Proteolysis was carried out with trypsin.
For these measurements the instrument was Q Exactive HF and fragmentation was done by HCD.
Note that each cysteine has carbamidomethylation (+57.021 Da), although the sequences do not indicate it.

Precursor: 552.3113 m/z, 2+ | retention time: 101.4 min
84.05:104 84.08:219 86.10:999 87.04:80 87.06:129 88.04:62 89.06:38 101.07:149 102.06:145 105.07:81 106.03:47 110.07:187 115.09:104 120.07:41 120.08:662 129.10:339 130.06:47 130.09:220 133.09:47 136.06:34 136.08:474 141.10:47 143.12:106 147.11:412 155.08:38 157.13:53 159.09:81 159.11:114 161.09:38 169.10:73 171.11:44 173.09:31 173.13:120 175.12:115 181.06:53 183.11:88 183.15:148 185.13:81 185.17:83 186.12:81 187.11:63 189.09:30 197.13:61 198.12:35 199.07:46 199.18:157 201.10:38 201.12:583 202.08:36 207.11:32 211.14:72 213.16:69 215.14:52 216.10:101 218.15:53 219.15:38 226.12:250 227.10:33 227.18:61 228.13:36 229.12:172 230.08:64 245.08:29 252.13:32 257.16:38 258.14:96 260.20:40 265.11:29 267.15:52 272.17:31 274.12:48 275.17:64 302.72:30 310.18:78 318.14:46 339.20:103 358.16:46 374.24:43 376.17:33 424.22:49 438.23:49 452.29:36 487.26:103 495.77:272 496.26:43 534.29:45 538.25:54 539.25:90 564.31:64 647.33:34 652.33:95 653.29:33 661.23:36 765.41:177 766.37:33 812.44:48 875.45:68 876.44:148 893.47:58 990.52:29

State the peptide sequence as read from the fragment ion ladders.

Neutral precursor mass: 1102.608 Da, from m/z 552.3113 at charge 2+.

The y ladder begins at 19.018 (water plus a proton) and is read from the C-terminus:
y1 147.11: +128.09 = K
y2 310.18: +163.07 = Y
y3 424.22: +114.04 = N
y4 539.25: +115.03 = D
y5 652.33: +113.08 = L/I
y6 765.41: +113.08 = L/I
y7 893.47: +128.06 = Q
y8 990.52: +97.05 = P
Difference between MH+ and the last y ion: 113.10 = L/I

Series: b; read from: N-terminus; start: a proton (1.007):
b2 211.14: +210.13 = a gap consistent with L/I + P
b3 339.20: +128.06 = Q
b4 452.29: +113.09 = L/I

So the match is LPQLLDNYK, and its mass works out to 1102.602 Da. Caveat: nothing in these steps tells L from I.

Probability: 99%
Fragment matches:
y_1	147.11
y_2	310.18
y_3	424.22
y_4	539.25
y_5	652.33
y_6	765.41
y_7	893.47
y_8	990.52
y_8(2+)	495.77
b_2	211.14
b_3	339.20
b_4	452.29
y_1-H2O	129.10
y_1-NH3	130.09
y_7-H2O	875.45
y_7-NH3	876.44
y_7-H2O(2+)	438.23
y_8-NH3(2+)	487.26
a_2	183.15
imm Q-NH3	84.05
imm K-NH3	84.08
imm L/I	86.10
imm N	87.06
imm D	88.04
imm Q	101.07
imm Y	136.08